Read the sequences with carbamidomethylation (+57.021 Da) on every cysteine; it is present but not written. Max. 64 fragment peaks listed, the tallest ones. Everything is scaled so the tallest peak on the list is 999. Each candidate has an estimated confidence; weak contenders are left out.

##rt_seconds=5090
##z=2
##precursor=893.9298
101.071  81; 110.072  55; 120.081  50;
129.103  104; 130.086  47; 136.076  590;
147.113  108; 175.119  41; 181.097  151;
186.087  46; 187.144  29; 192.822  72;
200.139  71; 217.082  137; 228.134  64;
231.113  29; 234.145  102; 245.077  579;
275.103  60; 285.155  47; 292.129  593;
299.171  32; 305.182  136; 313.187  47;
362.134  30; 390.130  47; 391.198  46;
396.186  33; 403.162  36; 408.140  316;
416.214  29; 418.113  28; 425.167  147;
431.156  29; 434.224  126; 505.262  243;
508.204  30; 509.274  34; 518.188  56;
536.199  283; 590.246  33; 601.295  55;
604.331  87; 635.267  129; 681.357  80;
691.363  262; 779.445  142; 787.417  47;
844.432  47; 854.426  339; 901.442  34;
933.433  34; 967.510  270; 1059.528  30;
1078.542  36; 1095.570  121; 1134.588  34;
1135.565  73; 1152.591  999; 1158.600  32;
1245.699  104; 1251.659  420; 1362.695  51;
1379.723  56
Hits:
#1 DEYQVGQLYSVAEASK [0.99]
Mods: none | Chemical formula: C78H119N19O29 | Matched intensity: 83% | Protein's organism: Homo sapiens | Measured neutral mass: 1785.845 Da | Stretches of unproven order: D1-E2
Fragment ions: y1 at 147.113, y2 at 234.145, y3 at 305.182, y4 at 434.224, y5 at 505.262, y6 at 604.331, y7 at 691.363, y8 at 854.426, y9 at 967.510, y10 at 1095.570, y11 at 1152.591, y12 at 1251.659, y13 at 1379.723, b2 at 245.077, b3 at 408.140, b4 at 536.199, b5 at 635.267, b8 at 933.433, y1-H2O at 129.103, y1-NH3 at 130.086, y4-H2O at 416.214, y10-NH3 at 1078.542, y11-H2O at 1134.588, y11-NH3 at 1135.565, y13-NH3 at 1362.695, y13-H2O 2+ at 681.357, b3-H2O at 390.130, b4-H2O at 518.188, a2 at 217.082, a4 at 508.204, int(GQ) at 186.087, int(QV-CO) at 200.139, int(QV) at 228.134, int(QVG) at 285.155, int(YQ) at 292.129, int(GQL) at 299.171, int(YQV) at 391.198, immonium Q at 101.071, immonium Y at 136.076

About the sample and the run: The sample derives from Homo sapiens. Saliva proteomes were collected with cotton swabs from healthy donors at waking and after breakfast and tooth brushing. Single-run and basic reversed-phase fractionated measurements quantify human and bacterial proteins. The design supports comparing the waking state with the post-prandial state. Sample conditions: material: saliva; clinical group: healthy; fraction: 4. Fragmentation was done with HCD.